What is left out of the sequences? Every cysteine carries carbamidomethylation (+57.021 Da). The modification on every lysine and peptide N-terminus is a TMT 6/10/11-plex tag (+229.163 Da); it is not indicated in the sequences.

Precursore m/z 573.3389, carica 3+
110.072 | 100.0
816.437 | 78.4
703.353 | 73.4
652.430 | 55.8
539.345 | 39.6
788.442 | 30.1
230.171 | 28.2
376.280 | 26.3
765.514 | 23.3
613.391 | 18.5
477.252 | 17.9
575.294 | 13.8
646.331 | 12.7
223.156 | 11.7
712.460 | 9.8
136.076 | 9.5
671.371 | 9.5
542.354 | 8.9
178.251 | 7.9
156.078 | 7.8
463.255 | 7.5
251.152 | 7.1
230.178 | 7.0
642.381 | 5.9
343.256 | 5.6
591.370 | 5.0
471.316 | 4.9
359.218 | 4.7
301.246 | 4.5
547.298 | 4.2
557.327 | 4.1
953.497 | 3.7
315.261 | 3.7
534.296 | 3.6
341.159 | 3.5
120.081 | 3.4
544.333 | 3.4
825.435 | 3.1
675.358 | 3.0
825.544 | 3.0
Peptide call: ESEAGLHILYK (very high)
Error: +7.7 ppm
Backbone bonds with an ion: 9 of 10
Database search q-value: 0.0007
Protein's organism: Desulfitobacterium hafniense
Neutral mass: 1716.995 Da
Order taken from the database: S2-E3
Assigned peaks:
y(1)+: 376.280
y(2)+: 539.345
y(3)+: 652.430
y(4)+: 765.514
b(1)+: 359.218
b(3)+: 575.294
b(4)+: 646.331
b(5)+: 703.353
b(6)+: 816.437
b(7)+: 953.497
b(7)++: 477.252
a(3)+: 547.298
a(5)+: 675.358
a(6)+: 788.442
int(LH-CO): 223.156
int(LH): 251.152
imm(H): 110.072
imm(Y): 136.076
tag ion: 230.171

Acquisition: Organism of origin: Desulfitobacterium hafniense DCB-2. Sample conditions: strain: DCB-2; material: cells; extract: OFF-Gel peptide fraction; fraction: 05. Cleavage enzyme: trypsin. Fragmentation: HCD; instrument: Orbitrap Fusion Lumos.